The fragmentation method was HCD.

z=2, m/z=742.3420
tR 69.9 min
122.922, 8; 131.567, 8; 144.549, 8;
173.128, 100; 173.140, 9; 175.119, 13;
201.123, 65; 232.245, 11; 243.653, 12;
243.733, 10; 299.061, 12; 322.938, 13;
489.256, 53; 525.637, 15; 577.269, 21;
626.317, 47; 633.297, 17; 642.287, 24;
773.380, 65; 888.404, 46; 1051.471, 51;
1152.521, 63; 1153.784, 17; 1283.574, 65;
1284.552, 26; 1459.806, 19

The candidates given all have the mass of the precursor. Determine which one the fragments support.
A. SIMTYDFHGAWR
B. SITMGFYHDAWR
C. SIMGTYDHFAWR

Candidate A, SIMTYDFHGAWR.

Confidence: 0.99
Fragment annotation: {"a2": 173.128, "y1": 175.119, "b2": 201.123, "y4": 489.256, "y5": 626.317, "y10²⁺": 642.287, "y6": 773.380, "y7": 888.404, "y8": 1051.471, "y9": 1152.521, "y10": 1283.574}